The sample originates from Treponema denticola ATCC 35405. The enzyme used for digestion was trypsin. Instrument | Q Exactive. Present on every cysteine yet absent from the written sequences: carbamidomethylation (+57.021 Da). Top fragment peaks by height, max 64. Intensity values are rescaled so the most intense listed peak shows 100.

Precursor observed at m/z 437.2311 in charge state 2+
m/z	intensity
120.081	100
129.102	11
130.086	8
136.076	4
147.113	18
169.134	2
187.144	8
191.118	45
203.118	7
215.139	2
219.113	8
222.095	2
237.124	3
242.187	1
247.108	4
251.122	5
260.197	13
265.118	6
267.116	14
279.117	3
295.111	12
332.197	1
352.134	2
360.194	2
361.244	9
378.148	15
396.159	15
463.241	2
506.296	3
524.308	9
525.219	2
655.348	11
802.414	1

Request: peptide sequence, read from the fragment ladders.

The neutral mass of the precursor (m/z 437.2311, 2+) is 872.448 Da.

The y series goes from the C-terminus, and its starting value is water plus a proton (19.018):
y1 147.113: +128.095 = K
y2 260.197: +113.084 = L/I
y3 361.244: +101.047 = T
y4 524.308: +163.064 = Y
y5 655.348: +131.040 = M
y6 802.414: +147.066 = F
From the last y ion to the intact peptide (MH+): 71.04 = A

The matching sequence is AFMYTIK, which has a calculated mass of 872.447 Da. Caveat: nothing in these steps tells L from I.

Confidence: 99%
Fragment annotation: 120.081: imm F; 129.102: y1-H2O; 130.086: y1-NH3; 136.076: imm Y; 147.113: y1; 187.144: internal TI-CO; 191.118: a2; 215.139: internal TI; 219.113: b2; 237.124: internal YT-CO; 242.187: y2-H2O; 247.108: internal YT-H2O; 251.122: internal FM-CO; 260.197: y2; 265.118: internal YT; 267.116: internal MY-CO; 279.117: internal FM; 295.111: internal MY; 361.244: y3; 378.148: internal MYT-H2O; 396.159: internal MYT; 506.296: y4-H2O; 524.308: y4; 655.348: y5; 802.414: y6